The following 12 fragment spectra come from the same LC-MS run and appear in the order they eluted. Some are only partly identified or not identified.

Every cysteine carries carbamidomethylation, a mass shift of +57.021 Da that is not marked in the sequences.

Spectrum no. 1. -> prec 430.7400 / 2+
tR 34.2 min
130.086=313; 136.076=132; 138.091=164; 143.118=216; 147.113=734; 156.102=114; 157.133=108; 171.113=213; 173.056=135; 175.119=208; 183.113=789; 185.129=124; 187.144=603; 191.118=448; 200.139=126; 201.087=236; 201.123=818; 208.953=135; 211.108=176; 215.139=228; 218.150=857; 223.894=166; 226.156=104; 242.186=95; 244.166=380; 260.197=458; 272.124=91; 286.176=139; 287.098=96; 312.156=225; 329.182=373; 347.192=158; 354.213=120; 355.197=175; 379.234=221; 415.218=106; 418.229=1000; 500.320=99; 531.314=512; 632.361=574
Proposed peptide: EVTLAEAK - 0.98
Modifications: none | Calculated monoisotopic mass: 859.4651 Da | Cleavages seen: 6 of 7
Marked peaks: y4 at 418.229; y2 at 218.150; a2 at 201.123; y1 at 147.113; internal-TL-CO at 187.144; y6 at 632.361; y5 at 531.314; y3-H2O at 329.182; y1-NH3 at 130.086; internal-AE at 201.087; internal-TL at 215.139; b3-H2O at 312.156; b2-H2O at 211.108; y3 at 347.192; internal-TLA at 286.176; y2-H2O at 200.139; internal-LA at 185.129; internal-LA-CO at 157.133; internal-TLAE at 415.218; internal-AEA at 272.124

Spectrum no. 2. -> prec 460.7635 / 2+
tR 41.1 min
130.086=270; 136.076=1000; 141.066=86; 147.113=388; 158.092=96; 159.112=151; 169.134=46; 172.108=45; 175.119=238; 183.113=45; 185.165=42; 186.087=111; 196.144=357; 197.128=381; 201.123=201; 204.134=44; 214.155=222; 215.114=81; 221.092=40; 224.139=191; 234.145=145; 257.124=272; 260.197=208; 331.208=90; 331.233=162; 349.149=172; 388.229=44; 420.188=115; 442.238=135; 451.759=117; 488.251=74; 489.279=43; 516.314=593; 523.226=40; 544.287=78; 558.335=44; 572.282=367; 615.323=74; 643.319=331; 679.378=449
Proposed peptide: QLYGQALK - 0.90
Modifications: none | Calculated monoisotopic mass: 919.5127 Da | Cleavages seen: 5 of 7
Marked peaks: Y immonium at 136.076; y5 at 516.314; y6 at 679.378; y1 at 147.113; b5-H2O at 572.282; b6-H2O at 643.319; internal-GQA at 257.124; y1-NH3 at 130.086; a2 at 214.155; y2 at 260.197; b2-H2O at 224.139; internal-YGQ at 349.149; y3 at 331.233; parent-H2O²⁺ at 451.759; internal-YGQA at 420.188; internal-GQ at 186.087; internal-GQ-CO at 158.092; internal-YG at 221.092

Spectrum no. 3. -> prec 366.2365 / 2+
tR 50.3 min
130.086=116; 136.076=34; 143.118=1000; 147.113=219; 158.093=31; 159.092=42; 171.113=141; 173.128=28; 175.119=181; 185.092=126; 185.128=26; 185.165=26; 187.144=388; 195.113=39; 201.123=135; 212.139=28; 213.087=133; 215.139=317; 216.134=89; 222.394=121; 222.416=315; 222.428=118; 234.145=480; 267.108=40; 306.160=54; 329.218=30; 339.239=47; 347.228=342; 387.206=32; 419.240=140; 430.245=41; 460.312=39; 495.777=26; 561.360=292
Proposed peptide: unassigned

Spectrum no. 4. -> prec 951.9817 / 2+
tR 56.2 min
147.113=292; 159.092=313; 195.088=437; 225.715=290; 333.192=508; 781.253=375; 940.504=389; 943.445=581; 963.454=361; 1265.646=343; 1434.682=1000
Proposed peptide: KGPSVADTAIGEGNTTAWK - 0.60
Marked peaks: y14 at 1434.682; y2 at 333.192; b10 at 940.504; y9 at 963.454; W immonium at 159.092; y1 at 147.113

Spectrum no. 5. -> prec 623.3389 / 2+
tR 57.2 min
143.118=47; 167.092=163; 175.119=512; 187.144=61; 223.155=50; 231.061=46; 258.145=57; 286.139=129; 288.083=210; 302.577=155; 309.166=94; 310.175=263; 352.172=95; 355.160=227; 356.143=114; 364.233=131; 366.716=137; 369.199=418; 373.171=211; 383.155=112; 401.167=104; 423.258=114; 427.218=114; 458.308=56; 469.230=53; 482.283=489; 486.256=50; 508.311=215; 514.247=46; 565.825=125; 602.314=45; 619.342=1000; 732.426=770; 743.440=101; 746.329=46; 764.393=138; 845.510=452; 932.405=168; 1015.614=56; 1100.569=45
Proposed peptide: no peptide assigned

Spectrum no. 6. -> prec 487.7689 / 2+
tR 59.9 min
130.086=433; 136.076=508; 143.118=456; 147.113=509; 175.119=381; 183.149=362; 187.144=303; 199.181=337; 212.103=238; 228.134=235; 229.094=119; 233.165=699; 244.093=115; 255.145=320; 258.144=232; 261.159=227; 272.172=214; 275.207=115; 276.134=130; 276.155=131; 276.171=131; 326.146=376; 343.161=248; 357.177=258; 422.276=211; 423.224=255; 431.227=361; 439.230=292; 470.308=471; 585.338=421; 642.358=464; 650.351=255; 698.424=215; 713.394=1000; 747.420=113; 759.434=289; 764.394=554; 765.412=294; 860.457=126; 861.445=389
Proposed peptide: LPNNIFEK - 0.98
Modifications: none | Calculated monoisotopic mass: 973.5233 Da | Cleavages seen: 7 of 7
Marked peaks: y6 at 764.394; y1 at 147.113; y1-NH3 at 130.086; y7 at 861.445; internal-PNN at 326.146; a2 at 183.149; y7²⁺ at 431.227; b4 at 439.230; y5 at 650.351; y3 at 423.224; y2-H2O at 258.144; y2 at 276.155
Likely interfering peptide: IFAGDVVPR, 2+, precursor 487.28. Ions: y1 at 175.119; b2 at 261.159; y2 at 272.172; y4 at 470.308; y5 at 585.338; y6 at 642.358; y7 at 713.394; y8 at 860.457

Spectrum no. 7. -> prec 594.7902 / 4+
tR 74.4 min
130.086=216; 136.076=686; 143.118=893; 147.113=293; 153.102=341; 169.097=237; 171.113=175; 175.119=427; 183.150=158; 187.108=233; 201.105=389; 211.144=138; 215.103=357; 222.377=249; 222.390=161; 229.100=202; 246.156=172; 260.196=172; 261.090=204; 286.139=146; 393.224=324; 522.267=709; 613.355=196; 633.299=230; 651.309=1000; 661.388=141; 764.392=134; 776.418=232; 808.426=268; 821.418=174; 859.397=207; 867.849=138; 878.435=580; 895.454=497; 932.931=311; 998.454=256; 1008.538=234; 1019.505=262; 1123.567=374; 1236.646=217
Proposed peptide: LGDSM(ox)LVQFSSGSGVSM(ox)LSSNLK - 0.90
Modifications: oxidation on M5 and oxidation on M17 | Calculated monoisotopic mass: 2375.1349 Da | Cleavages seen: 8 of 22
Marked peaks: a2 at 143.118; y8-NH3 at 878.435; y8 at 895.454; b2-H2O at 153.102; y1 at 147.113; y7 at 808.426; b6 at 633.299; y1-NH3 at 130.086; b2 at 171.113; y2 at 260.196; b3 at 286.139; y6 at 661.388
Likely interfering peptide: KLIEEYEGGLEEFAR, 3+, precursor 594.97. Ions: y1 at 175.119; y2 at 246.156; y3 at 393.224; y4 at 522.267; b5 at 613.355; y5 at 651.309; y6 at 764.392; b6 at 776.418; y7 at 821.418; b9 at 1019.505

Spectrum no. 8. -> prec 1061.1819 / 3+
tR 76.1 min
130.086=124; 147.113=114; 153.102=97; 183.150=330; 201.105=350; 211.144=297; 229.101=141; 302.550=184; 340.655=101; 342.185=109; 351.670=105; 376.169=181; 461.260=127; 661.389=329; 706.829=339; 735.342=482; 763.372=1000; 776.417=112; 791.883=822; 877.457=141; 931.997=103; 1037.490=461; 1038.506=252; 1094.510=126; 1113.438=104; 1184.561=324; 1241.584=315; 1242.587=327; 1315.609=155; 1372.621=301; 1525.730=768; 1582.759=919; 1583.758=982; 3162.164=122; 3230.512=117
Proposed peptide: unknown

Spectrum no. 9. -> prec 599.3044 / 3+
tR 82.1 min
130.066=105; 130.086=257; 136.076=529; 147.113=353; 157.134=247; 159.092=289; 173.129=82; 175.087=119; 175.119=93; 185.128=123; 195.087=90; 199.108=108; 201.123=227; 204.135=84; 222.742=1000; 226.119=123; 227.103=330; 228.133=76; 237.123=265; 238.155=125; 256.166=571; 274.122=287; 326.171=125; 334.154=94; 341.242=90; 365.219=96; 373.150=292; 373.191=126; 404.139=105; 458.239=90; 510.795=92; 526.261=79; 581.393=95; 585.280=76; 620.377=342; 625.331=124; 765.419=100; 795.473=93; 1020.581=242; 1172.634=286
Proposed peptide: not identified

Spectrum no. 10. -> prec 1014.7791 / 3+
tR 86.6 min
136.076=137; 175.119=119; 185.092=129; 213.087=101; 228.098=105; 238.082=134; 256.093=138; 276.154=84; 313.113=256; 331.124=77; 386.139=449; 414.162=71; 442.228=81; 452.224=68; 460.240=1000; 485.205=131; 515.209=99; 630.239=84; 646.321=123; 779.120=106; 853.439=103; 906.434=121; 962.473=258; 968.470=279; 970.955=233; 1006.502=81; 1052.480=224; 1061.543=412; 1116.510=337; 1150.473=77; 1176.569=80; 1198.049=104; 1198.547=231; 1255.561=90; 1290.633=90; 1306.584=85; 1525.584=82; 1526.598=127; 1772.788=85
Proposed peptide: (ac)-GSSGTTDYGAYTYENLEREPYWPSEK - 0.90
Modifications: acetylation on the N-terminus | Calculated monoisotopic mass: 3041.3203 Da | Cleavages seen: 10 of 25
Marked peaks: y4 at 460.240; y18²⁺ at 1116.510; b4-H2O at 313.113; y15²⁺ at 970.955; y19²⁺ 13C at 1198.547; y16²⁺ at 1052.480; b3-H2O at 256.093; Y immonium at 136.076; internal-PS at 185.092; y5 at 646.321; y7 at 906.434; y19²⁺ at 1198.049; b6-H2O at 515.209; y20²⁺ at 1255.561; b7-H2O at 630.239; y2 at 276.154; y4-H2O at 442.228; b4 at 331.124; b5-H2O at 414.162

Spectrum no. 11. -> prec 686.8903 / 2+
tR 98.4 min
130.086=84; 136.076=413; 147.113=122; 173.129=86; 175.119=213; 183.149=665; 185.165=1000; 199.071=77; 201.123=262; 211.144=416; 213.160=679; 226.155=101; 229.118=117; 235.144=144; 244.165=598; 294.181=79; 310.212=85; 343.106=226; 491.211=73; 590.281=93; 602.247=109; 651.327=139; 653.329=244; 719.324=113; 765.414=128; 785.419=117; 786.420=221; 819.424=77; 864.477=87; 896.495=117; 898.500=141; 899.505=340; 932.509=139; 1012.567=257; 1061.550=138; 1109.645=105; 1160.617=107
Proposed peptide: IVVELFDDVVPK - 0.95
Modifications: none | Calculated monoisotopic mass: 1371.7650 Da | Cleavages seen: 6 of 11
Marked peaks: a2 at 185.165; b2 at 213.160; y2 at 244.165; y8 at 932.509; y9 at 1061.550; y1 at 147.113; y10 at 1160.617; y2-H2O at 226.155; y1-NH3 at 130.086; y7 at 819.424; internal-LFDD at 491.211

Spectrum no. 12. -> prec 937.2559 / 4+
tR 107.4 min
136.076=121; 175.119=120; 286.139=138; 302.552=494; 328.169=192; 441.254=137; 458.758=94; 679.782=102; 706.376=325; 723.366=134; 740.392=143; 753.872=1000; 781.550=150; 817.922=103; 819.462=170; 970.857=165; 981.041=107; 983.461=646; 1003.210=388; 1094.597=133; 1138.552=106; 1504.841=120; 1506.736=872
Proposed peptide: GEVVQNIPPPVSLDIPMVLIKPPQACSTAEVYKR - 0.60
Marked peaks: y13²⁺ at 753.872; y13 at 1506.736; internal-PMV at 328.169; b7 at 740.392; b3 at 286.139; internal-IPMV at 441.254; b7-NH3 at 723.366; Y immonium at 136.076; y1 at 175.119; y14²⁺ at 817.922

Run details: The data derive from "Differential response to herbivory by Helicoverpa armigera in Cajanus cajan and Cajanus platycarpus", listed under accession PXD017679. Origin (species): Cajanus cajan. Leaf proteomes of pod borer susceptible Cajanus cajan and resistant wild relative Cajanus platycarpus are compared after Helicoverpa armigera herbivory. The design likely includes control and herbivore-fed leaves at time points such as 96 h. The sample: material: leaf. Cleavage enzyme: trypsin. Analysis was carried out on Q Exactive HF.